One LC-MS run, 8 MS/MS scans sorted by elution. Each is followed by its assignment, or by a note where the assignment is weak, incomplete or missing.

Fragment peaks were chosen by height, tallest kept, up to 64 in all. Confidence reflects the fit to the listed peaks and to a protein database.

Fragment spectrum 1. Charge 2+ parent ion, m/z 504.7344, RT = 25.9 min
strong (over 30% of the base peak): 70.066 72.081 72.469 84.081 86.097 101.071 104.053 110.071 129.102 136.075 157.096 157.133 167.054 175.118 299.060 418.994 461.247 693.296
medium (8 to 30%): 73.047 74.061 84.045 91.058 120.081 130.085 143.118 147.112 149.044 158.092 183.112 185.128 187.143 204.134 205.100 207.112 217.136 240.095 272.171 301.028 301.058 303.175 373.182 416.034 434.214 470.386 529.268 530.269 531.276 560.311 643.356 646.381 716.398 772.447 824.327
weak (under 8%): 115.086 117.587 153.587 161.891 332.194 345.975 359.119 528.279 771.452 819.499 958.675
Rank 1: ALMGSN[Deamidated]MQR, probability 60%
Peak labels:
mz,ion
175.118,y(1) +R
303.175,y(2) +Q
434.214,y(3) +M
693.296,y(6) +GSN[Deamidated]
824.327,y(7) +M
185.128,b(2) +AL
373.182,b(4) +MG
158.092,y(1)-NH3
157.133,a(2)
84.045,imm Q-NH3
86.097,imm L/I
101.071,imm Q
104.053,imm M

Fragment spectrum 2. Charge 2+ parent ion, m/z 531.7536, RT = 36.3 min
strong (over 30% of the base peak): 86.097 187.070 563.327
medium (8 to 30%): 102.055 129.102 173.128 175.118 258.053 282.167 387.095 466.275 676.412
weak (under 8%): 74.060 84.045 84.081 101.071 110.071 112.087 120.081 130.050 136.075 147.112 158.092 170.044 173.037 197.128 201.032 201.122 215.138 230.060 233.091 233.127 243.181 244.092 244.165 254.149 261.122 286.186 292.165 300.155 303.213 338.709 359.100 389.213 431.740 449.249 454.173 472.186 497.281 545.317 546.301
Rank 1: C[Pyro-carbamidomethyl]GGEIPYKR, probability 75%
Peak labels:
mz,ion
175.118,y(1) +R
303.213,y(2) +K
466.275,y(3) +Y
563.327,y(4) +P
282.167,y(4)^2+
676.412,y(5) +I
338.709,y(5)^2+
431.740,y(7)^2+ +GE
201.032,b(2) +C[Pyro-carbamidomethyl]G
258.053,b(3) +G
387.095,b(4) +E
158.092,y(1)-NH3
286.186,y(2)-NH3
449.249,y(3)-NH3
545.317,y(4)-H2O
546.301,y(4)-NH3
173.037,a(2)
230.060,a(3)
359.100,a(4)
187.070,GE internal
233.127,PY-CO internal
244.092,GGE internal
261.122,PY internal
292.165,YK internal
300.155,GEI internal
389.213,PYK internal
84.045,imm E-H2O
84.081,imm K-NH3
86.097,imm L/I
102.055,imm E
112.087,imm R-NH3
136.075,imm Y

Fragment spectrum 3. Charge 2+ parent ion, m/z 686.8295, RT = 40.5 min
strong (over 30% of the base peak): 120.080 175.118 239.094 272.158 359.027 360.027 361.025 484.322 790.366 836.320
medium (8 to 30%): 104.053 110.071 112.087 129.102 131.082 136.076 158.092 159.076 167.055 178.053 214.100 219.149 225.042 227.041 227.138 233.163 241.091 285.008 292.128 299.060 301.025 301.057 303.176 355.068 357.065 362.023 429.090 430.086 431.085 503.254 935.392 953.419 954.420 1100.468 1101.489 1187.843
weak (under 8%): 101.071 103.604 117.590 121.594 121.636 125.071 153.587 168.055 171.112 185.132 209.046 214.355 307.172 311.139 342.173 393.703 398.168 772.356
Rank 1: SAIFYGTEAEQR isolated at M+1, probability 99%
Molecular formula: C60H90N16O21
Peak labels:
mz,ion
175.118,y(1) +R
303.176,y(2) +Q
503.254,y(4) +AE
790.366,y(7) +GTE
953.419,y(8) +Y
159.076,b(2) +SA
272.158,b(3) +I
158.092,y(1)-NH3
772.356,y(7)-H2O
131.082,a(2)
101.071,imm Q
112.087,imm R-NH3
120.080,imm F
136.076,imm Y
954.420,y(8) 13C

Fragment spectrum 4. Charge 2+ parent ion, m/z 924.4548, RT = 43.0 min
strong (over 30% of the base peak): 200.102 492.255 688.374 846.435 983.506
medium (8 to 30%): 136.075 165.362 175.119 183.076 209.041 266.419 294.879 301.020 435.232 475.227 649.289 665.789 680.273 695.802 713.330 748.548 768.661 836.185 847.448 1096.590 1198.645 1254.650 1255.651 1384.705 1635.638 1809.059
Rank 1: AQYTEGTIHGTPVPGYR isolated at M+1, probability 99%
Molecular formula: C82H123N23O26
Peak labels:
mz,ion
175.119,y(1) +R
492.255,y(4) +PGY
688.374,y(6) +PV
846.435,y(8) +GT
983.506,y(9) +H
1096.590,y(10) +I
1254.650,y(12) +GT
200.102,b(2) +AQ
475.227,y(4)-NH3
183.076,b(2)-NH3
136.075,imm Y
1255.651,y(12) 13C

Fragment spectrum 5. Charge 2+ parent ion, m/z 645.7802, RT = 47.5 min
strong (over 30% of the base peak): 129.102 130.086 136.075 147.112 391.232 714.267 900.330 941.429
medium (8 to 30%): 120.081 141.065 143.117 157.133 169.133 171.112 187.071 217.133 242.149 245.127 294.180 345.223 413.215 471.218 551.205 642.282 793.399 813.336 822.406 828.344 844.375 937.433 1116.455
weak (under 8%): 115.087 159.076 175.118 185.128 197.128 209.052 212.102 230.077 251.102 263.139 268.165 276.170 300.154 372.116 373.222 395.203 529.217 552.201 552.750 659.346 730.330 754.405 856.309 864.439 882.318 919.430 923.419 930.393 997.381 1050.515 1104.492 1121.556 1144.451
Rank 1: ADYPNTTDPFK with a sodium ion in place of a proton (+21.982 Da); the site is not settled, probability 90%
Peak labels:
mz,ion
147.112,y(1) +K
294.180,y(2) +F
391.232,y(3) +P
730.330,y(6) +TTD[Cation:Na]
844.375,y(7) +N
941.429,y(8) +P
471.218,y(8)^2+
1104.492,y(9) +Y
552.750,y(9)^2+
187.071,b(2) +AD
900.330,b(8)
997.381,b(9) +P
1144.451,b(10) +F
129.102,y(1)-H2O
130.086,y(1)-NH3
276.170,y(2)-H2O
373.222,y(3)-H2O
923.419,y(8)-H2O
882.318,b(8)-H2O
159.076,a(2)
1116.455,a(10)
212.102,PN internal
217.133,PF-CO internal
245.127,PF internal
551.205,PNTTD[Cation:Na] internal
120.081,imm F
136.075,imm Y

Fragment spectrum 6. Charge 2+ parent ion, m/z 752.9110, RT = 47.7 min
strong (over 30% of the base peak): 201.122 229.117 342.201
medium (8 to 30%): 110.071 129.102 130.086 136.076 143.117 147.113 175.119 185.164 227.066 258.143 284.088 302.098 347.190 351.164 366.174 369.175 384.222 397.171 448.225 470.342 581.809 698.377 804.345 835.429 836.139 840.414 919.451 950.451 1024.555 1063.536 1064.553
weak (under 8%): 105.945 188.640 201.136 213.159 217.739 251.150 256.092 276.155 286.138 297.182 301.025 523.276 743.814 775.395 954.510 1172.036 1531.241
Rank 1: DLLVLDHHITAEK isolated at M+1, probability 99%
Molecular formula: C67H110N18O21
Peak labels:
mz,ion
147.113,y(1) +K
276.155,y(2) +E
347.190,y(3) +A
698.377,y(6) +HIT
835.429,y(7) +H
950.451,y(8) +D
1063.536,y(9) +L
581.809,y(10)^2+ +V
229.117,b(2) +DL
342.201,b(3) +L
129.102,y(1)-H2O
130.086,y(1)-NH3
258.143,y(2)-H2O
523.276,y(9)-H2O^2+
201.122,a(2)
185.164,LV-CO internal
213.159,LV internal
251.150,HI internal
366.174,LDH internal
110.071,imm H

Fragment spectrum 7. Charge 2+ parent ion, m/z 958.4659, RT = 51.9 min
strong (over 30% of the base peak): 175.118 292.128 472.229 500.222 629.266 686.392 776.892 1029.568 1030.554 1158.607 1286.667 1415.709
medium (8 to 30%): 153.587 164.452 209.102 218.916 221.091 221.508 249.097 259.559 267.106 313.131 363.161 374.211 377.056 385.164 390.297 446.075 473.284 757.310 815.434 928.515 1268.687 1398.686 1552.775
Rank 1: GYAAHEQETLENVVQAR isolated at M+1, probability 99%
Molecular formula: C81H127N25O29
Peak labels:
mz,ion
175.118,y(1) +R
374.211,y(3) +QA
473.284,y(4) +V
686.392,y(6) +NV
815.434,y(7) +E
928.515,y(8) +L
1029.568,y(9) +T
1158.607,y(10) +E
1286.667,y(11) +Q
1415.709,y(12) +E
1552.775,y(13) +H
776.892,y(13)^2+
221.091,b(2) +GY
292.128,b(3) +A
363.161,b(4) +A
500.222,b(5) +H
629.266,b(6) +E
1398.686,y(12)-NH3
472.229,a(5)
209.102,AH internal
249.097,HE-H2O internal
267.106,HE internal

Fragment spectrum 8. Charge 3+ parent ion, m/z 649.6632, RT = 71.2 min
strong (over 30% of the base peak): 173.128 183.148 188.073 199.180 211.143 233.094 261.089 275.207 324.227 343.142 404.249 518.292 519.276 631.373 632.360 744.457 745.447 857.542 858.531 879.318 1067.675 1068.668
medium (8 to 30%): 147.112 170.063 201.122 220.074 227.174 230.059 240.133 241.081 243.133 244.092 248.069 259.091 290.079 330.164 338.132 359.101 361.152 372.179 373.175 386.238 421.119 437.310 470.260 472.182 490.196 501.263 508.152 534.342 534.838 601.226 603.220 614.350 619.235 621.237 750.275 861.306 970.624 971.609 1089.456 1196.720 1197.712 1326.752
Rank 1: MEC[Carbamidomethyl]SLEEPLILIN[Deamidated]EKK, probability 95%
Molecular formula: C84H143N19O29S2; Precursor mass error: -3.2 ppm
Peak labels:
mz,ion
147.112,y(1) +K
275.207,y(2) +K
404.249,y(3) +E
519.276,y(4) +N[Deamidated]
632.360,y(5) +I
745.447,y(6) +L
858.531,y(7) +I
971.609,y(8) +L
1068.668,y(9) +P
534.838,y(9)^2+
1197.712,y(10) +E
1326.752,y(11) +E
261.089,b(2) +ME
421.119,b(3) +C[Carbamidomethyl]
508.152,b(4) +S
621.237,b(5) +L
750.275,b(6) +E
879.318,b(7) +E
1089.456,b(9) +PL
386.238,y(3)-H2O
501.263,y(4)-H2O
614.350,y(5)-H2O
603.220,b(5)-H2O
861.306,b(7)-H2O
233.094,a(2)
173.128,SL-CO internal
183.148,PL-CO internal
199.180,LI-CO internal
201.122,SL internal
211.143,PL internal
220.074,C[Carbamidomethyl]S-CO internal
227.174,LI internal
230.059,C[Carbamidomethyl]S-H2O internal
241.081,EE-H2O internal
243.133,LE internal
248.069,C[Carbamidomethyl]S internal
259.091,EE internal
290.079,EC[Carbamidomethyl] internal
324.227,PLI internal
330.164,SLE internal
343.142,C[Carbamidomethyl]SL-H2O internal
361.152,C[Carbamidomethyl]SL internal
437.310,PLIL internal
490.196,EC[Carbamidomethyl]SL internal

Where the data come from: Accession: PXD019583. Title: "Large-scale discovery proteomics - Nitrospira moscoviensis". Sample source (organism): Nitrospira moscoviensis. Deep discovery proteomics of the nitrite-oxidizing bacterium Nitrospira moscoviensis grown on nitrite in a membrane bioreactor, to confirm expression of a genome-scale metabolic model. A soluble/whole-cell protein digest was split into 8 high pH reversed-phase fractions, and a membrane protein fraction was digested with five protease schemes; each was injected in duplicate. Sample conditions: run type: fraction series; strain: M-1; genome: NZ_CP011801.1; material: cells; medium: NOB mineral salts medium with nitrite; setting: membrane bioreactor, steady state; extract: soluble protein fraction, high pH reversed-phase fractionated; fraction: high pH fraction 3. The enzyme used for digestion was trypsin. The spectra were recorded on Q Exactive.